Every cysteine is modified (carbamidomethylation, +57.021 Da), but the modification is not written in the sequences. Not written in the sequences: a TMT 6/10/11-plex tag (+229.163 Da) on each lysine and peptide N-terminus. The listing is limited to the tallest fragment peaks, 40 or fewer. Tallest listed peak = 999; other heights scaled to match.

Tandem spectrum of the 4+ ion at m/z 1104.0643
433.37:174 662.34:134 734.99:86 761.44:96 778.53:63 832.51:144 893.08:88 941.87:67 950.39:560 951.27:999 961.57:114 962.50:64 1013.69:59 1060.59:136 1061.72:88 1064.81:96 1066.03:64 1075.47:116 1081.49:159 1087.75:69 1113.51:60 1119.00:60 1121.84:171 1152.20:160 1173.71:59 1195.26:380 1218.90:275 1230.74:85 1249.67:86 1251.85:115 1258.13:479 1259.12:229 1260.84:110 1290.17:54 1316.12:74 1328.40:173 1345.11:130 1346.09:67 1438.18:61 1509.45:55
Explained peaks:
* 433.37 = y2 +GK
* 662.34 = y4 +ND
* 761.44 = y5 +V
* 832.51 = y6 +A
* 961.57 = y7 +E
* 1060.59 = y8 +V
* 1173.71 = y9 +I
* 1260.84 = y10 +S
* 1013.69 = y19(2+)
* 1258.13 = y23(2+)
* 734.99 = b11(2+)
* 778.53 = b12(2+) +S
* 893.08 = b14(2+) +TQ
* 950.39 = b15(2+) +D
* 1064.81 = b17(2+) +PM
* 1345.11 = b23(2+)
* 1249.67 = b21-H2O(2+)
* 1061.72 = y8+i
Putative peptide: GRLPVNNQTMQSTQDPMIFAGGDLAGSHSIVEAVNDGK [high]
Precursor mass error: +0.5 ppm; Explained intensity: 43%; Bond coverage: 15 of 37; Protein match: dihydropyrimidine dehydrogenase (NADP(+)) (PAPYR_7651, A0ABQ8UI72); Order not fixed by the main ion series: G1-Q11, T13-Q14, P16-M17, I18-F19, A20-D23, L24-H28, N35-D36, G37-K38

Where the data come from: Species of origin: Paratrimastix pyriformis. Proteins were proteolysed with trypsin. Instrument used: Orbitrap Fusion. Fragmentation used: CID. MS2 resolution: low (0.5 m/z tolerance).